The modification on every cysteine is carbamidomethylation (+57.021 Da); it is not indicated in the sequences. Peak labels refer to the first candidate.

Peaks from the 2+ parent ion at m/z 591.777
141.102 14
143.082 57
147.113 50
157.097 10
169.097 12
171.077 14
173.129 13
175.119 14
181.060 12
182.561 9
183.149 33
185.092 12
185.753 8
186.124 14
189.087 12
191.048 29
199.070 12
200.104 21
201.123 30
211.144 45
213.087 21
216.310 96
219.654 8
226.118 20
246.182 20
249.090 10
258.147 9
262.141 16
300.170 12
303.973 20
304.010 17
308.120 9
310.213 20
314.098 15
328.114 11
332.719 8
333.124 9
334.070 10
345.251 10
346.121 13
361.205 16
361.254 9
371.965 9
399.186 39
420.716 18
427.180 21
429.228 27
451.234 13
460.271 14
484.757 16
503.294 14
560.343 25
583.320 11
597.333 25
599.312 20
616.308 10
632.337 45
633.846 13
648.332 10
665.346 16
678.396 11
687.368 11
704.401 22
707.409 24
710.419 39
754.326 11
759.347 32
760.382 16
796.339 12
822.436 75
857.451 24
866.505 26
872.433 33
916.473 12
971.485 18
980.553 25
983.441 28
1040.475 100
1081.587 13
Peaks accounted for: no assignments
What it could be: none found
Precursor neutral mass: 1181.539 Da

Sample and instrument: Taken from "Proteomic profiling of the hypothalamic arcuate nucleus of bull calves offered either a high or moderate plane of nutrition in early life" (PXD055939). The specimen is from Bos taurus. The peptides come from proteins digested with trypsin. Peptides were fragmented with HCD and the spectra were recorded on Q Exactive HF.